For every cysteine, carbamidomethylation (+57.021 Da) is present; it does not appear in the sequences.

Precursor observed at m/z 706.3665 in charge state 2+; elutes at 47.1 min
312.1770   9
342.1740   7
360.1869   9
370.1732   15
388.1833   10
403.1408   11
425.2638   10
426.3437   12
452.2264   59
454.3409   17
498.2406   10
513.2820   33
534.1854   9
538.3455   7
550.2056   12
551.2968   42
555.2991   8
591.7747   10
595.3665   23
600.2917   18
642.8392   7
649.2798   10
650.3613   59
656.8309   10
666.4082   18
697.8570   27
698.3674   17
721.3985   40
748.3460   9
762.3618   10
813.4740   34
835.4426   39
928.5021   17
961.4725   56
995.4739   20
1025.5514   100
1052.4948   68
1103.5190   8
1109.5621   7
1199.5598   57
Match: VIFGCNAVVYNR (99%)
Error: +7.5 ppm; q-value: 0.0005; Observed mass: 1410.718 Da; Residues whose order the peaks leave open: Y10-R12
Annotated peaks:
312.1770   9 (unassigned)
342.1740   7 (unassigned)
360.1869   9 (unassigned)
370.1732   15 (unassigned)
388.1833   10 (unassigned)
403.1408   11 (internal GCNA)
425.2638   10 (unassigned)
426.3437   12 (unassigned)
452.2264   59 (y3)
454.3409   17 (unassigned)
498.2406   10 (y8(2+))
513.2820   33 (unassigned)
534.1854   9 (unassigned)
538.3455   7 (unassigned)
550.2056   12 (unassigned)
551.2968   42 (y4)
555.2991   8 (unassigned)
591.7747   10 (y10-NH3(2+))
595.3665   23 (unassigned)
600.2917   18 (y10(2+))
642.8392   7 (unassigned)
649.2798   10 (unassigned)
650.3613   59 (y5)
656.8309   10 (y11(2+))
666.4082   18 (unassigned)
697.8570   27 (p-NH3(2+))
698.3674   17 (unassigned)
721.3985   40 (y6)
748.3460   9 (unassigned)
762.3618   10 (b7)
813.4740   34 (unassigned)
835.4426   39 (y7)
928.5021   17 (unassigned)
961.4725   56 (unassigned)
995.4739   20 (y8)
1025.5514   100 (unassigned)
1052.4948   68 (y9)
1103.5190   8 (unassigned)
1109.5621   7 (unassigned)
1199.5598   57 (y10)

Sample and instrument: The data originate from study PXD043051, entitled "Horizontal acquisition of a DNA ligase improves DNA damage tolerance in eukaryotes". The biological source of the sample is Adineta vaga. Sample details: material: whole animal soluble protein extract. Peptides were generated by digestion with trypsin. Data acquired on timsTOF Pro.